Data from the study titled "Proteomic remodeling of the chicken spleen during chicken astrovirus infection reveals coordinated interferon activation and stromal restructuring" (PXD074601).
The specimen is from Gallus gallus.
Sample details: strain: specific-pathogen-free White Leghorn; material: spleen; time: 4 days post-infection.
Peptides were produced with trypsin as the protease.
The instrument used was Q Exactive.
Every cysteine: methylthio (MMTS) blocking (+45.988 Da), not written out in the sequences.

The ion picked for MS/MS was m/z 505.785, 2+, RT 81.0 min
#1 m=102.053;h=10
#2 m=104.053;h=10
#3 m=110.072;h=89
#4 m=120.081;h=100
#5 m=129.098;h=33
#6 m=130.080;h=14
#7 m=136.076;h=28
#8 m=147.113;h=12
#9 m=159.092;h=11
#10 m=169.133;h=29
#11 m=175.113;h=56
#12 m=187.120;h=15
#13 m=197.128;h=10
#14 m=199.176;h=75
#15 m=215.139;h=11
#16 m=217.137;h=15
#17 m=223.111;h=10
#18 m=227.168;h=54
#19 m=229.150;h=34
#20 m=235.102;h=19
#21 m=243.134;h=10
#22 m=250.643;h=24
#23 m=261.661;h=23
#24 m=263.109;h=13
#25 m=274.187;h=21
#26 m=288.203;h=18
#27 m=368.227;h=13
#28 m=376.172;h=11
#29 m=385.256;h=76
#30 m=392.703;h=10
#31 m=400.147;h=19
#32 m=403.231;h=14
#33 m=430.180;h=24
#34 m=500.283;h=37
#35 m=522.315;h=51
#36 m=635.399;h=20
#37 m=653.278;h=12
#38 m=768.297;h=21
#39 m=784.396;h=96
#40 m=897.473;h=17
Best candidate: LLCIHPIR 99%
PTMs: only the fixed ones
Chemical formula: C45H79N13O9S2
Monoisotopic mass: 1009.5565 Da
Bond coverage: 6 of 7
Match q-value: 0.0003
Neutral mass: 1009.555 Da
Interpreted peaks: 288.20 y2 +IR | 385.26 y3 +P | 522.32 y4 +H | 261.66 y4^2 | 635.40 y5 +I | 784.40 y6 +C | 392.70 y6^2 | 897.47 y7 +L | 376.17 b3 +LLC | 368.23 y3-17 | 400.15 CIH internal | 110.07 imm H